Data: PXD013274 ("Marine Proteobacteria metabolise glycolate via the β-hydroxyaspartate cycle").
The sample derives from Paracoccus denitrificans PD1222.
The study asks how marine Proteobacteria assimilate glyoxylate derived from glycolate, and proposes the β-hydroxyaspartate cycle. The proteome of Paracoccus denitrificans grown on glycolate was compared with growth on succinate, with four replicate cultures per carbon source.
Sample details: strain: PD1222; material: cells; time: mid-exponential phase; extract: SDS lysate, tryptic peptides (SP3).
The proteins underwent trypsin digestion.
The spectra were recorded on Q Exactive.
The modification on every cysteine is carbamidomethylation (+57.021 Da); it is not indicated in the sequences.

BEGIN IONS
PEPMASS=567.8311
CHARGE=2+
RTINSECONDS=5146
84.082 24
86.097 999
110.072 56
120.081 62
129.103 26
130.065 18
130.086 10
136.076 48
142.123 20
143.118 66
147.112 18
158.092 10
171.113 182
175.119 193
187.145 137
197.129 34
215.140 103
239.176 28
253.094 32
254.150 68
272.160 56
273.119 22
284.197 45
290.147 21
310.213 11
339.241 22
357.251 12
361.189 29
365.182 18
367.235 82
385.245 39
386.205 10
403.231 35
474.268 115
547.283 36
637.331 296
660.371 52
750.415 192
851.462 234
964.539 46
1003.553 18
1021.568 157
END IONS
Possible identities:
1. IGLTLYALDR, 0.99
Modified residues: none | Elemental formula: C52H87N13O15 | Intensity explained: 87% | Protein: Peptide chain release factor 1 (prfA, A1B0G1) | Location: 315-324 | Species: Paracoccus denitrificans | Residues the ladder does not order: none
Identified fragments: 175.119: y1 | 290.147: y2 | 403.231: y3 | 474.268: y4 | 637.331: y5 | 750.415: y6 | 851.462: y7 | 964.539: y8 | 1021.568: y9 | 171.113: b2 | 284.197: b3 | 385.245: b4 | 158.092: y1-NH3 | 273.119: y2-NH3 | 386.205: y3-NH3 | 1003.553: y9-H2O | 367.235: b4-H2O | 143.118: a2 | 357.251: a4 | 187.145: int LT-CO | 197.129: int LT-H2O | 215.140: int LT | 254.150: int GLT-H2O | 272.160: int GLT | 86.097: Imm-L/I | 136.076: Imm-Y